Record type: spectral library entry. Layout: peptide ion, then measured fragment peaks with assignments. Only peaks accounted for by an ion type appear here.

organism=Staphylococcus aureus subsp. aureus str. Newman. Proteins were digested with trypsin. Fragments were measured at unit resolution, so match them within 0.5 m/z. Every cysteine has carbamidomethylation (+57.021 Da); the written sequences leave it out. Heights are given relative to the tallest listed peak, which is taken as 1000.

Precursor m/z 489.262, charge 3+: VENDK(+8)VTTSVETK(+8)
m/z 201.11 intensité 64 [a2]
m/z 229.05 intensité 81 [b2]
m/z 256.11 intensité 71 [y2]
m/z 336.64 intensité 41 [y6++]
m/z 385.33 intensité 29 [y3]
m/z 397.78 intensité 50 [b7++]
m/z 439.29 intensité 48 [b8-H2O++]
m/z 562.36 intensité 34 [y10++]
m/z 571.31 intensité 94 [y5]
m/z 619.28 intensité 1000 [y11++]
m/z 672.40 intensité 101 [y6]
m/z 674.79 intensité 85 [y12-H2O++]
m/z 683.88 intensité 258 [y12++]
m/z 693.40 intensité 66 [b6]
m/z 773.53 intensité 38 [y7]
m/z 776.36 intensité 23 [b7-H2O]
m/z 794.42 intensité 25 [b7]
ID confidence: 99%

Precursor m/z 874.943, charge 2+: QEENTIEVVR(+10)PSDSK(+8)
m/z 387.32 intensité 24 [b3]
m/z 541.32 intensité 114 [y5]
m/z 542.36 intensité 31 [y5 13C]
m/z 585.39 intensité 62 [b5-NH3]
m/z 689.38 intensité 32 [y6-H2O]
m/z 707.49 intensité 264 [y6]
m/z 708.51 intensité 51 [y6 13C]
m/z 745.63 intensité 237 [b13-H2O++]
m/z 798.27 intensité 135 [b14++]
m/z 806.61 intensité 108 [y7]
m/z 807.65 intensité 56 [y7 13C]
m/z 827.45 intensité 59 [b7-NH3]
m/z 866.32 intensité 1000 [precursor-H2O++]
m/z 905.63 intensité 117 [y8]
m/z 906.68 intensité 45 [y8 13C]
m/z 926.61 intensité 62 [b8-NH3]
m/z 927.60 intensité 18 [b8-NH3 13C]
m/z 1016.75 intensité 18 [y9-H2O]
m/z 1024.71 intensité 37 [b9-H2O]
m/z 1034.70 intensité 206 [y9]
m/z 1035.79 intensité 70 [y9 13C]
m/z 1147.92 intensité 93 [y10]
m/z 1148.84 intensité 34 [y10 13C]
m/z 1190.76 intensité 22 [b10-H2O]
m/z 1191.66 intensité 98 [b10-NH3]
m/z 1192.70 intensité 43 [b10-NH3 13C]
m/z 1208.71 intensité 48 [b10]
m/z 1248.94 intensité 53 [y11]
m/z 1250.01 intensité 24 [y11 13C]
m/z 1362.94 intensité 29 [y12]
m/z 1363.85 intensité 29 [y12 13C]
m/z 1489.91 intensité 43 [b13-H2O]
m/z 1490.83 intensité 257 [b13-NH3]
m/z 1507.85 intensité 95 [b13]
ID confidence: 99%

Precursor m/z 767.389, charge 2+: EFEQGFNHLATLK
m/z 432.30 intensité 58 [y4]
m/z 573.33 intensité 59 [b5-H2O]
m/z 620.55 intensité 119 [y11-H2O++]
m/z 682.52 intensité 60 [y6]
m/z 703.14 intensité 88 [y12++]
m/z 758.64 intensité 1000 [precursor-H2O++]
m/z 796.52 intensité 81 [y7]
m/z 1000.71 intensité 161 [y9]
m/z 1001.64 intensité 95 [y9 13C]
m/z 1102.67 intensité 33 [b9]
m/z 1111.68 intensité 31 [y10-NH3]
m/z 1274.65 intensité 54 [b11]
m/z 1370.78 intensité 48 [b12-NH3]
ID confidence: 99%

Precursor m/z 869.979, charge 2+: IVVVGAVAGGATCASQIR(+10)
m/z 298.19 intensité 180 [y2]
m/z 426.33 intensité 130 [y3]
m/z 440.34 intensité 78 [a5]
m/z 511.41 intensité 92 [a6]
m/z 539.43 intensité 185 [b6]
m/z 584.44 intensité 104 [y5]
m/z 610.48 intensité 181 [a7]
m/z 638.54 intensité 186 [b7]
m/z 639.44 intensité 86 [b7 13C]
m/z 681.57 intensité 107 [a8]
m/z 744.46 intensité 373 [y6]
m/z 745.53 intensité 108 [y6 13C]
m/z 766.60 intensité 239 [b9]
m/z 767.55 intensité 141 [b9 13C]
m/z 845.49 intensité 597 [y7]
m/z 846.48 intensité 165 [y7 13C]
m/z 894.75 intensité 110 [b11]
m/z 916.60 intensité 210 [y8]
m/z 955.50 intensité 77 [y9-H2O]
m/z 973.56 intensité 577 [y9]
m/z 974.56 intensité 259 [y9 13C]
m/z 995.77 intensité 182 [b12]
m/z 996.79 intensité 133 [b12 13C]
m/z 1030.58 intensité 1000 [y10]
m/z 1031.53 intensité 258 [y10 13C]
m/z 1101.63 intensité 607 [y11]
m/z 1102.60 intensité 339 [y11 13C]
m/z 1137.77 intensité 87 [b13-H2O]
m/z 1200.76 intensité 135 [y12]
m/z 1201.68 intensité 82 [y12 13C]
m/z 1226.76 intensité 199 [b14]
m/z 1227.65 intensité 144 [b14 13C]
m/z 1313.88 intensité 84 [b15]
m/z 1328.65 intensité 131 [y14]
m/z 1441.86 intensité 266 [b16]
m/z 1555.07 intensité 323 [b17]
ID confidence: 99%

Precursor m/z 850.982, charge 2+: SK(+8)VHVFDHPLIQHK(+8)
m/z 274.21 intensité 58 [y2-H2O]
m/z 292.16 intensité 67 [y2]
m/z 402.26 intensité 48 [y3-H2O]
m/z 403.22 intensité 57 [y3-NH3]
m/z 420.28 intensité 42 [y3]
m/z 460.37 intensité 177 [b4]
m/z 531.38 intensité 87 [a5]
m/z 533.40 intensité 122 [y4]
m/z 541.30 intensité 87 [b5-H2O]
m/z 559.36 intensité 285 [b5]
m/z 646.50 intensité 110 [y5]
m/z 678.48 intensité 115 [a6]
m/z 681.00 intensité 178 [y11-H2O++]
m/z 689.94 intensité 495 [y11++]
m/z 705.45 intensité 207 [b12++]
m/z 706.45 intensité 188 [b6]
m/z 739.40 intensité 357 [y12++]
m/z 743.51 intensité 529 [y6]
m/z 773.94 intensité 560 [b13++]
m/z 821.49 intensité 1000 [b7]
m/z 841.85 intensité 408 [precursor-H2O++]
m/z 880.61 intensité 847 [y7]
m/z 881.69 intensité 96 [y7 13C]
m/z 930.62 intensité 67 [a8]
m/z 940.51 intensité 72 [b8-H2O]
m/z 958.41 intensité 571 [b8]
m/z 959.48 intensité 111 [b8 13C]
m/z 995.61 intensité 254 [y8]
m/z 1142.69 intensité 702 [y9]
m/z 1143.65 intensité 133 [y9 13C]
m/z 1168.80 intensité 128 [b10]
m/z 1223.67 intensité 47 [y10-H2O]
m/z 1241.79 intensité 275 [y10]
m/z 1242.74 intensité 41 [y10 13C]
m/z 1281.77 intensité 275 [b11]
m/z 1282.89 intensité 106 [b11 13C]
m/z 1378.84 intensité 100 [y11]
m/z 1409.89 intensité 330 [b12]
m/z 1410.92 intensité 49 [b12 13C]
ID confidence: 99%